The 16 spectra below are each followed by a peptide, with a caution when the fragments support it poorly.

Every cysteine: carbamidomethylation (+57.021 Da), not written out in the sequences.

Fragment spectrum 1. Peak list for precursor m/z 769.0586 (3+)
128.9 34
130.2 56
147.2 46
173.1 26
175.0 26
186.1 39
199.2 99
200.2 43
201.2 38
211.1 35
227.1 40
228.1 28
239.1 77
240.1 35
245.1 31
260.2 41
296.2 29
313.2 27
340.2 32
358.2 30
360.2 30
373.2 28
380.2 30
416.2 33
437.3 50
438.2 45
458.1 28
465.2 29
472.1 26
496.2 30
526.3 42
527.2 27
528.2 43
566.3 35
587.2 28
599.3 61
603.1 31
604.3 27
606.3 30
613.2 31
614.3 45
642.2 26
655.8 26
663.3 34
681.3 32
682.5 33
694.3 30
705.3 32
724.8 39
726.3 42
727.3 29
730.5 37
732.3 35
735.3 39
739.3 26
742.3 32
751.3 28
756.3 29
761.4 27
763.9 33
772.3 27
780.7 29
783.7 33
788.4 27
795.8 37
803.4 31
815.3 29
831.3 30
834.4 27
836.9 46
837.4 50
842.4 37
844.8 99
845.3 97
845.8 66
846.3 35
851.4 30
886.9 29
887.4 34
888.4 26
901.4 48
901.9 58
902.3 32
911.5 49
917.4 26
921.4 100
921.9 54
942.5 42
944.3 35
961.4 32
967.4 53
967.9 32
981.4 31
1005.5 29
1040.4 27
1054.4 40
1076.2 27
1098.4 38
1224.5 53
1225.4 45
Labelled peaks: none
Rank 1: no reliable match
Measured neutral mass: 2304.154 Da

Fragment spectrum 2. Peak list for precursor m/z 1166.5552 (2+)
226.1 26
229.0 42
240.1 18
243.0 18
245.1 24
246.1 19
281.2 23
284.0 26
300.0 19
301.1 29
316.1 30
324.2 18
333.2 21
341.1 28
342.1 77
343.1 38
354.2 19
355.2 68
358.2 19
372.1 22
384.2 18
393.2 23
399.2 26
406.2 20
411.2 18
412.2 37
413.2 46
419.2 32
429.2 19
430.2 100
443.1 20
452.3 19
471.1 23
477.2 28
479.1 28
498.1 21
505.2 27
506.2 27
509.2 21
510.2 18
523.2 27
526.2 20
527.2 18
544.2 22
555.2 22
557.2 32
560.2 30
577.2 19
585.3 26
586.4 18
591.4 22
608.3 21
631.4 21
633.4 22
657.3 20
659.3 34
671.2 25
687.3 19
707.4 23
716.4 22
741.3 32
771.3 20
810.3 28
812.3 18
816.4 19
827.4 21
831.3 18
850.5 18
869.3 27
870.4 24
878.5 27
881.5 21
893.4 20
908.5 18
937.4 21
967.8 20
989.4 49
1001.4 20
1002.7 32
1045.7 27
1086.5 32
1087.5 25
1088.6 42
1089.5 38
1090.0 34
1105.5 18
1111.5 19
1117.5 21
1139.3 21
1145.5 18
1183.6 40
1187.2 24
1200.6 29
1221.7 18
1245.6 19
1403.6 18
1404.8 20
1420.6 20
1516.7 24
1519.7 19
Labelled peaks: none
Rank 1: unassigned
Measured neutral mass: 2331.096 Da

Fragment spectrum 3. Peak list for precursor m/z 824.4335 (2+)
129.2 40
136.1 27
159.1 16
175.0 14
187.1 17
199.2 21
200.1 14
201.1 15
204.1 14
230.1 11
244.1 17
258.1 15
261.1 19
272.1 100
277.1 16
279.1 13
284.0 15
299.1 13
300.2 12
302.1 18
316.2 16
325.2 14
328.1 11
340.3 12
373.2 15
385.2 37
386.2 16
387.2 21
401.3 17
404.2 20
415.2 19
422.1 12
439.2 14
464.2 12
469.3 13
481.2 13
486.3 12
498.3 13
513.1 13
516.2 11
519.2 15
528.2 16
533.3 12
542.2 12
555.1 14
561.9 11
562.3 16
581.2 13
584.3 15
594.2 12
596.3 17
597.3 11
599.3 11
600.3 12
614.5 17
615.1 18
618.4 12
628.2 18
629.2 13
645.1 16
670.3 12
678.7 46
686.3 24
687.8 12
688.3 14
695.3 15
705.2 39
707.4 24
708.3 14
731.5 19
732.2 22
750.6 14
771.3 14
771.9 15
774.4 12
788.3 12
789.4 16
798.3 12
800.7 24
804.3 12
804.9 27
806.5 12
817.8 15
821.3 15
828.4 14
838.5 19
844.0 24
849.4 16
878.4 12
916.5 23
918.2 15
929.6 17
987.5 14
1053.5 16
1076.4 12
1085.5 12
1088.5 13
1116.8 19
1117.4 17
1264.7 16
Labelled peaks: none
Rank 1: not identified
Measured neutral mass: 1646.852 Da

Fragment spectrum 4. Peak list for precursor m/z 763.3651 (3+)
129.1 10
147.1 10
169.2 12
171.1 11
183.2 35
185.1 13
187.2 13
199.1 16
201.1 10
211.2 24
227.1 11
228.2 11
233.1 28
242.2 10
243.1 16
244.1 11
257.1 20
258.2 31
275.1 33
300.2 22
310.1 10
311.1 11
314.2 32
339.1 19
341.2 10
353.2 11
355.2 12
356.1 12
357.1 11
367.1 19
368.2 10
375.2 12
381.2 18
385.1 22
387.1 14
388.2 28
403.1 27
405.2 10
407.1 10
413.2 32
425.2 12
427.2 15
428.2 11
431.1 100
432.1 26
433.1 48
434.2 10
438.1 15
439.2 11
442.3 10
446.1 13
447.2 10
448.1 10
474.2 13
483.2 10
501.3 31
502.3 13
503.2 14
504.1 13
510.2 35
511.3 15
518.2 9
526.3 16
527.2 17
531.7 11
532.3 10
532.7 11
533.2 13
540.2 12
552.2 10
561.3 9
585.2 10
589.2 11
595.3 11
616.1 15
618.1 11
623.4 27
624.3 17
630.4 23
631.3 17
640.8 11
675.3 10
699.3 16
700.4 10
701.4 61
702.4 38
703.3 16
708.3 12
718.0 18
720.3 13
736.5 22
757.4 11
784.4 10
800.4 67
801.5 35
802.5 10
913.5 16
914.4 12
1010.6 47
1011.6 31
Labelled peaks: none
Rank 1: no peptide assigned
Measured neutral mass: 2287.073 Da

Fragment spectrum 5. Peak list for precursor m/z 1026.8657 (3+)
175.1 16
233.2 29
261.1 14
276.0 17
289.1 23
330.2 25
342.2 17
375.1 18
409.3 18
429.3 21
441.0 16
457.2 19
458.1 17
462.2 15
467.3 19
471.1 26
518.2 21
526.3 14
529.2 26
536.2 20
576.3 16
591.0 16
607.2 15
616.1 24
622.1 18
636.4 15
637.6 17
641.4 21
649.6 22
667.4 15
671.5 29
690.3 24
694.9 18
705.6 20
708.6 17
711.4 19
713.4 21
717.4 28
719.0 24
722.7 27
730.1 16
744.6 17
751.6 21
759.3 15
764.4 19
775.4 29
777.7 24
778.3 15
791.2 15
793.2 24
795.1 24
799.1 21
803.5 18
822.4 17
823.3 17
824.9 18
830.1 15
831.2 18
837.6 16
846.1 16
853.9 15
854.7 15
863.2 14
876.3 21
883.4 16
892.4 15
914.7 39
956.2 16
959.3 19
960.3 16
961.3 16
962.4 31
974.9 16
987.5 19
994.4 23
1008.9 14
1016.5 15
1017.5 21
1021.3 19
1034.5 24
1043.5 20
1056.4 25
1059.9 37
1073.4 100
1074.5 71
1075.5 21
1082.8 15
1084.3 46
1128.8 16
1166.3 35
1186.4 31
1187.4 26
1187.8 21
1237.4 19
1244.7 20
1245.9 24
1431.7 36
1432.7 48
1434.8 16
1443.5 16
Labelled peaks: none
Rank 1: unknown
Measured neutral mass: 3077.575 Da

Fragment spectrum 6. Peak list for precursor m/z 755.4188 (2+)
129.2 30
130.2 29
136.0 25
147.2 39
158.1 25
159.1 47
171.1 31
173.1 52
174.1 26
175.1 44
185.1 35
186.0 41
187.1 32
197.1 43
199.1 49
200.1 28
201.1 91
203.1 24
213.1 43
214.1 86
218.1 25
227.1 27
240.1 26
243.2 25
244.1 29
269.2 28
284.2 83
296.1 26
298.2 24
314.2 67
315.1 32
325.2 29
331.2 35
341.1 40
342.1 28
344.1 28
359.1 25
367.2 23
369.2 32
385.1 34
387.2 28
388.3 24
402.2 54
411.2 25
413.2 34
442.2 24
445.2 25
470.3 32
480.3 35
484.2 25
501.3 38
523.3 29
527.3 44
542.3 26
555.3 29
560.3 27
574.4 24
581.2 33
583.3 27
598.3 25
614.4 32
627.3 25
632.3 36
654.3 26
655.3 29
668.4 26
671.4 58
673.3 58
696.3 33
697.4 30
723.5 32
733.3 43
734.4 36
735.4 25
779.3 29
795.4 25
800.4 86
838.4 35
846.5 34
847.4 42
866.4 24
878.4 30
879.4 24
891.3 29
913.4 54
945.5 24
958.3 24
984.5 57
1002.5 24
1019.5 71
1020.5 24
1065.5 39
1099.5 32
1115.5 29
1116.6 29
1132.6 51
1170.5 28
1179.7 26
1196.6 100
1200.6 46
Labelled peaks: none
Rank 1: unassigned
Measured neutral mass: 1508.823 Da

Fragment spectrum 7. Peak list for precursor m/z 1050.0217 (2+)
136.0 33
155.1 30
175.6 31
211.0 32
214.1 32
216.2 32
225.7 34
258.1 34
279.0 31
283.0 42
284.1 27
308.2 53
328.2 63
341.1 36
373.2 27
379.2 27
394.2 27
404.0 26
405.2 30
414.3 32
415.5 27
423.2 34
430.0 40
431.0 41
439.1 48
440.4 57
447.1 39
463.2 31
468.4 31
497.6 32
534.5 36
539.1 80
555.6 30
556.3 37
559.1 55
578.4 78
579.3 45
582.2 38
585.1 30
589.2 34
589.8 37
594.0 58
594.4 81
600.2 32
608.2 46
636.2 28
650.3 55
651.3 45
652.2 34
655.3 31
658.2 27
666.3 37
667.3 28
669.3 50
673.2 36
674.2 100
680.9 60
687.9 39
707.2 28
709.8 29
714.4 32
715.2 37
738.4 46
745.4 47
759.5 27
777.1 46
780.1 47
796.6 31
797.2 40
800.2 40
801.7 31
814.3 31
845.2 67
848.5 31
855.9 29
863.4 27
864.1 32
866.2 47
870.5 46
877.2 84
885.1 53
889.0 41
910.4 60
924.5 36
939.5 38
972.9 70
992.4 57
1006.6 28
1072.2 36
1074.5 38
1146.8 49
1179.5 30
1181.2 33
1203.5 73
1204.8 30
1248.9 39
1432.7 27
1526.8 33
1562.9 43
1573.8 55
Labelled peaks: none
Rank 1: unassigned
Measured neutral mass: 2098.029 Da

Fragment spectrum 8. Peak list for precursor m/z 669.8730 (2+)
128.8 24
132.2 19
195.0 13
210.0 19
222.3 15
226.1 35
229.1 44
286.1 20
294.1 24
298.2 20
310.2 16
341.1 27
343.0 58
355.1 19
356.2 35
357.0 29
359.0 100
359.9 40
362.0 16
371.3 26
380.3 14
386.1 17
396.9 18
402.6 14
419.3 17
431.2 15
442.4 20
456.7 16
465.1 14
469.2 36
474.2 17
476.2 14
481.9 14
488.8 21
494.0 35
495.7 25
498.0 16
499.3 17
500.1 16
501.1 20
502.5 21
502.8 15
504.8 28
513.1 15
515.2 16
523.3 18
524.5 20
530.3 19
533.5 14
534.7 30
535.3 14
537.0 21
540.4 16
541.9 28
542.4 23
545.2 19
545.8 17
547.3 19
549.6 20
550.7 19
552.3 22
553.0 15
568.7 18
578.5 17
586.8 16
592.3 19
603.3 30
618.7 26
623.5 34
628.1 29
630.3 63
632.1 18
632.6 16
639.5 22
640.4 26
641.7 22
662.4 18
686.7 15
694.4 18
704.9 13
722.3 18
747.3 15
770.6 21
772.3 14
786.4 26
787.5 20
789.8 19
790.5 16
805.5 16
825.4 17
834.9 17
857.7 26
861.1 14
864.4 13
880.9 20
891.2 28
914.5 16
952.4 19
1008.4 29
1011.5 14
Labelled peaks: none
Rank 1: no peptide assigned
Measured neutral mass: 1337.731 Da

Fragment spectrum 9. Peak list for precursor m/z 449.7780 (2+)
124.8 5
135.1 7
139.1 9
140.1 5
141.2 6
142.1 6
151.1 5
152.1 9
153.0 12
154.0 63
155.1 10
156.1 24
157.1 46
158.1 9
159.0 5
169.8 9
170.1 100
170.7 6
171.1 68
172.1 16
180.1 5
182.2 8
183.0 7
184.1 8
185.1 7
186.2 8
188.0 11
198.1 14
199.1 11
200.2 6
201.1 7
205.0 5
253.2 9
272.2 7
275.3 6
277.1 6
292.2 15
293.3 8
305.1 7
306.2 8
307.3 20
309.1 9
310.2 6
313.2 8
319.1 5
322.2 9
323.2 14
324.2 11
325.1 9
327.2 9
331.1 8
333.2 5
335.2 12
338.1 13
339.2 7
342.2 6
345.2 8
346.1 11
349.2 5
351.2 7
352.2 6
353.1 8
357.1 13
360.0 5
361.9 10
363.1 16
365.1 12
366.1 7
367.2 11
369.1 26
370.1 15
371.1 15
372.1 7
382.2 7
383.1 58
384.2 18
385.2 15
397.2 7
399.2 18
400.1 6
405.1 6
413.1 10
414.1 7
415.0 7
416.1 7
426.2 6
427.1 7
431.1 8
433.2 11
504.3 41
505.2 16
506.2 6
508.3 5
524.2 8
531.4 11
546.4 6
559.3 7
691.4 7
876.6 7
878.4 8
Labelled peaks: none
Rank 1: no peptide assigned
Measured neutral mass: 897.541 Da

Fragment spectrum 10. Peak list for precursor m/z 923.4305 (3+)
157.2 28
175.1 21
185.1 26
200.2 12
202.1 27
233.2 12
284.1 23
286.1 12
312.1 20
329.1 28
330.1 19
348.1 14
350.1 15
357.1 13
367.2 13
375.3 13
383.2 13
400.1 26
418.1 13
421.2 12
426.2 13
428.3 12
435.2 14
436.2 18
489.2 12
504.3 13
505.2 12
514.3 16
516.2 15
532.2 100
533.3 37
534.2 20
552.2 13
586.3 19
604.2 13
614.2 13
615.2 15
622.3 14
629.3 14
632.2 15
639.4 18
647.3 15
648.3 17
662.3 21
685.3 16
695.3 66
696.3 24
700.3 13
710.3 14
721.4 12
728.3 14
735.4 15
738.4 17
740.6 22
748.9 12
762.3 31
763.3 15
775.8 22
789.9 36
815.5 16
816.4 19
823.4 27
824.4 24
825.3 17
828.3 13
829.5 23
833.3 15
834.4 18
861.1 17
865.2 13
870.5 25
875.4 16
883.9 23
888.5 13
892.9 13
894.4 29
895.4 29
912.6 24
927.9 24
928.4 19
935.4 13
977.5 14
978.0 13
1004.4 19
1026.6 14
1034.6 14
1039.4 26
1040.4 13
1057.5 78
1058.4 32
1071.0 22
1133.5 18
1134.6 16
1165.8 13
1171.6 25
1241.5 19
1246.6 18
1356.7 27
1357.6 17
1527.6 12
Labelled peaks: 157.2: a2+, 185.1: b2+, 348.1: y4+, 418.1: y5-NH3+, 435.2: y5+, 514.3: y6-H2O+, 532.2: y6+, 533.3: y6+ M+1, 695.3: y7+, 696.3: y7+ M+1, 728.3: y14++, 816.4: b8-H3PO4+, 823.4: y8+, 828.3: y16++, 892.9: y17++, 894.4: y9+, 927.9: y18++, 977.5: y19++, 1057.5: y10+, 1058.4: y10+ M+1, 1071.0: y21++, 1241.5: y12+, 1356.7: y13+, 1357.6: y13+ M+1, 1527.6: b14+
Rank 1: LAS[+79.9663]NYDAVAQEAVDAIYAKYPSGSGK
Assignment confidence: 80%
Other contenders: LASNY[+79.9663]DAVAQEAVDAIYAKYPSGSGK [15%]
Positional isomers that this scan does not fully resolve.
From protein: Phycobilisome protein (Tery_0983, Q117G1)
Measured neutral mass: 2767.270 Da

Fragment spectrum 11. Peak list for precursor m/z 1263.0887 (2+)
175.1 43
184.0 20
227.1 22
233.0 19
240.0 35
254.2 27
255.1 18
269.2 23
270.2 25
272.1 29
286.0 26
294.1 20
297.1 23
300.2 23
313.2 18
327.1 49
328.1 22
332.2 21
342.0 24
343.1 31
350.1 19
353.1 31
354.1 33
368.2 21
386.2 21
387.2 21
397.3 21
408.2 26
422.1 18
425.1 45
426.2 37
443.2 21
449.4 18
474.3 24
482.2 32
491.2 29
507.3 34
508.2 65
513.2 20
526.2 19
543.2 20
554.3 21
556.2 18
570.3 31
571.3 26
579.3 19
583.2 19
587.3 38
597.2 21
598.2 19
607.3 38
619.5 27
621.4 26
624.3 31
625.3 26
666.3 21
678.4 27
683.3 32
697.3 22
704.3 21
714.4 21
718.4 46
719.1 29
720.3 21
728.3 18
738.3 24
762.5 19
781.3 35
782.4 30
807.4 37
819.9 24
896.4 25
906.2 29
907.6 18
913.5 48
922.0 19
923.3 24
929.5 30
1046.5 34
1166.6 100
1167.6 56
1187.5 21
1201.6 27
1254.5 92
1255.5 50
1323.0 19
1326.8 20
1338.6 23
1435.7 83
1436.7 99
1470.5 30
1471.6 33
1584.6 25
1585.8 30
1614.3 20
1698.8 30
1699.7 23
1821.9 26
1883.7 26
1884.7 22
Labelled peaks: 175.1: y1+, 240.0: b2-NH3+, 270.2: y2-H2O+, 343.1: a3+, 353.1: b3-H2O+, 354.1: b3-NH3+, 425.1: b4-NH3+, 474.3: y3+, 526.2: b5-NH3+, 543.2: b5+, 621.4: y4+, 624.3: b6-H2O+, 896.4: y6-NH3+, 913.5: y6+, 923.3: b8-H2O+, 1470.5: y11+, 1471.6: y11+ M+1, 1584.6: y12+, 1883.7: y14+, 1884.7: y14+ M+1
Rank 1: QQNATVWLNSEPEDYEFWLR
Assignment confidence: 90%
Cleavages seen: 8 of 19
From protein: Tetratricopeptide TPR_2 (Tery_3239, Q10ZH0)
Measured neutral mass: 2524.163 Da

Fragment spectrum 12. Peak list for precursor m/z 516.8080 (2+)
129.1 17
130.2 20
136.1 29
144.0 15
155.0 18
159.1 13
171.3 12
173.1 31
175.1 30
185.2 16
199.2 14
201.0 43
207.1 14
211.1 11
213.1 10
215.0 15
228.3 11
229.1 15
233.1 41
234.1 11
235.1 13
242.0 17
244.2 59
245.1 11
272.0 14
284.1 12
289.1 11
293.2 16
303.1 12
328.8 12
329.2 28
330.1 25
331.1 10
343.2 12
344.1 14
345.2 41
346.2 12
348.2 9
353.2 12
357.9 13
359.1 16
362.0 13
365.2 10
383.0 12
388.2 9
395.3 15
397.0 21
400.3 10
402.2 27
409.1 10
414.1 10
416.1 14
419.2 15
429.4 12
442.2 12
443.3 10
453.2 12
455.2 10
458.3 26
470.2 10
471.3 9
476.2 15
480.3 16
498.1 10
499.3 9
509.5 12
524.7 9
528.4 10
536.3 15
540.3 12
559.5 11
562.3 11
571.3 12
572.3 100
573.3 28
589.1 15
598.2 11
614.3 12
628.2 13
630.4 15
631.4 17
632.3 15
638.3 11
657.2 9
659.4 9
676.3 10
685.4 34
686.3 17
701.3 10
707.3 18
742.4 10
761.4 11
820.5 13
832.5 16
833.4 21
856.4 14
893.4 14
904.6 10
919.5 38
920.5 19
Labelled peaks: 129.1: a1+, 175.1: y1+, 244.2: b2+, 329.2: a3+, 419.2: y3+, 458.3: b4+, 614.3: b5+, 676.3: y5+
Rank 1: RSLTRLMR
Assignment confidence: 50%
Other contenders: LVLVDFGAAK [5%]
Different peptides fit this precursor.
Measured neutral mass: 1031.601 Da

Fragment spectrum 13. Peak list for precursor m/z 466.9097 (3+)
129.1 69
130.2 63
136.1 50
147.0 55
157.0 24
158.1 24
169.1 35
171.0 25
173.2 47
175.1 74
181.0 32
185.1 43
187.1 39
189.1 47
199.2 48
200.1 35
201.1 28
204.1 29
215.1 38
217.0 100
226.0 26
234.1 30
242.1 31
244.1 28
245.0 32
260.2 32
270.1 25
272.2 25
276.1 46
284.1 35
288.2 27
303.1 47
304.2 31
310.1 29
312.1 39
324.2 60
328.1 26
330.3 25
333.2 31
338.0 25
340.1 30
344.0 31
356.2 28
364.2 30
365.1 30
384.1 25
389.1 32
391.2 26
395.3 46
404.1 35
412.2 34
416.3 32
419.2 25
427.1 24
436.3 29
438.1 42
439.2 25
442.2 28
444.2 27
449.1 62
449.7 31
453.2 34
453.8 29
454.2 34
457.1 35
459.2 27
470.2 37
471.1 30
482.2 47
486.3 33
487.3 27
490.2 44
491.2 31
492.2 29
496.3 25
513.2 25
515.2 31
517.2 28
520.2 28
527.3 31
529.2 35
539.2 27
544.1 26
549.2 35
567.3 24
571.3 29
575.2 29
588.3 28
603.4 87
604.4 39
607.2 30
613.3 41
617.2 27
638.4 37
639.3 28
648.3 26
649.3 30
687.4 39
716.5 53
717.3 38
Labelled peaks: none
Rank 1: not identified
Measured neutral mass: 1397.707 Da

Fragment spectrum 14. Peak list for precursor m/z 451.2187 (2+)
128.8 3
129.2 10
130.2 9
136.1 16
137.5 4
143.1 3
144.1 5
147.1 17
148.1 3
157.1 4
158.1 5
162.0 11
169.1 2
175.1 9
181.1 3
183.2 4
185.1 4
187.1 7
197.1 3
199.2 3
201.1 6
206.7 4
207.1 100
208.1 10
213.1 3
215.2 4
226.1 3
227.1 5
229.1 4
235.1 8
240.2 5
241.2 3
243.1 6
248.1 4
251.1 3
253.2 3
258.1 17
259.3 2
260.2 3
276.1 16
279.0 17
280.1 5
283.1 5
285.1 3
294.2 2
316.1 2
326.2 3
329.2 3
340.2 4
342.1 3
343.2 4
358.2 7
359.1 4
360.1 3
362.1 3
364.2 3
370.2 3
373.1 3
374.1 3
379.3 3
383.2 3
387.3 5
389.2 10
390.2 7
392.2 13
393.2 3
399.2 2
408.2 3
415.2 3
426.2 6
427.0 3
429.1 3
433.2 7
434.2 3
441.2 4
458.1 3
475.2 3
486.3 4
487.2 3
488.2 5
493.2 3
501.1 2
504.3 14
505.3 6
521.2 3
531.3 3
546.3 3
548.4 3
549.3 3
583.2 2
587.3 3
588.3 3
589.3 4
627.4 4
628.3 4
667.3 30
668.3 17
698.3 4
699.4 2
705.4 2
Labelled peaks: 129.2: y1-H2O+, 136.1: Y immonium, 147.1: y1+, 207.1: a2+, 235.1: b2+, 258.1: y2-H2O+, 276.1: y2+, 389.2: y3+, 486.3: y4-H2O+, 504.3: y4+, 505.3: y4+ M+1, 667.3: y5+, 668.3: y5+ M+1
Rank 1: SFYDLEK
Assignment confidence: 90%
Cleavages seen: 5 of 6
From protein: Spermatogenesis-associated protein 20-like TRX domain-containing protein (Tery_0863, Q117Q5)
Measured neutral mass: 900.423 Da

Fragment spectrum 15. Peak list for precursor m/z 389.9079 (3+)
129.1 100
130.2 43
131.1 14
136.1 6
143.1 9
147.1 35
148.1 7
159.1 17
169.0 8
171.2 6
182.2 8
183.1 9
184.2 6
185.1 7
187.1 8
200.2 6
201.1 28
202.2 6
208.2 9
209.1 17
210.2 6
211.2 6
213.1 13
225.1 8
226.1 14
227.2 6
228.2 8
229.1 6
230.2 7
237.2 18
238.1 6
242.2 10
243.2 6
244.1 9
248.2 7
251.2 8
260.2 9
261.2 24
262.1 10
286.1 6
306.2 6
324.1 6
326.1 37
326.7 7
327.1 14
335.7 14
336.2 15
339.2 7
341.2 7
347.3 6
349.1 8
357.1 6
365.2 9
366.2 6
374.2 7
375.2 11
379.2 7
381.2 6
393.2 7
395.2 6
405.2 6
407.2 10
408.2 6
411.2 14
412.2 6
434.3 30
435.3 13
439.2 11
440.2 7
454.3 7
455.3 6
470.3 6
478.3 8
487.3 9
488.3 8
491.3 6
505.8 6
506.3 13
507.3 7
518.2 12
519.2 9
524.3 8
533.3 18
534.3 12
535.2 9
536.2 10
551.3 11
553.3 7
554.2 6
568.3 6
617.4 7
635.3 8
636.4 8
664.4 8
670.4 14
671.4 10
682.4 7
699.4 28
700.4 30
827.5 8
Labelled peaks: 129.1: y1-H2O+, 147.1: y1+, 225.1: b2-NH3+, 242.2: b2+, 244.1: y2-NH3+ or y4++, 261.2: y2+, 374.2: y3+, 487.3: y4+, 699.4: y6+, 827.5: y7+
Rank 1: LQVKPDLLNK
Assignment confidence: 90%
Cleavages seen: 7 of 9
Measured neutral mass: 1166.702 Da

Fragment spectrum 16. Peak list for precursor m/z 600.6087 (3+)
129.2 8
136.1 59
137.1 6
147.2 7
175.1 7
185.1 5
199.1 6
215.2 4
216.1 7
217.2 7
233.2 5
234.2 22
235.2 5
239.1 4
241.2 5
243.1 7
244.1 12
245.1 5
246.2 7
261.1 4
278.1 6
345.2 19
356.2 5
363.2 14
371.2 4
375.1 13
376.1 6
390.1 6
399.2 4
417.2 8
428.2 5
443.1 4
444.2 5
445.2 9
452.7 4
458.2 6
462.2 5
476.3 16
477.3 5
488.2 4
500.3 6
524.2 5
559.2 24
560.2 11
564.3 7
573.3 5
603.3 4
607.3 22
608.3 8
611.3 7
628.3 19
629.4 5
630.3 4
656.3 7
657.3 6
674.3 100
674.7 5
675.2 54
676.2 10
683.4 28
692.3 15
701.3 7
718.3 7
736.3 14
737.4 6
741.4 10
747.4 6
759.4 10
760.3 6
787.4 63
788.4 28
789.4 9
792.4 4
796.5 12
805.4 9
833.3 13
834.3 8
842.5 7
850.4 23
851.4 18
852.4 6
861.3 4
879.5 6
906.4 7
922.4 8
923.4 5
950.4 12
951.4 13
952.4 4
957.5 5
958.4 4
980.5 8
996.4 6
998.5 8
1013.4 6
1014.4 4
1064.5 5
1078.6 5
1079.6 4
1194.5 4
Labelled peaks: none
Rank 1: no confident match
Measured neutral mass: 1798.804 Da

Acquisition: Sample origin: Trichodesmium erythraeum IMS101. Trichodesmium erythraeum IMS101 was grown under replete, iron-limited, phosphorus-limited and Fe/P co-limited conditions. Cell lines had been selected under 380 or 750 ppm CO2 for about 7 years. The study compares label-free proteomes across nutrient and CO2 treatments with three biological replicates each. Experimental condition: strain: IMS101. The digest was prepared with trypsin. Analysis was carried out on Orbitrap Fusion. Fragment m/z values are accurate only to about 0.5.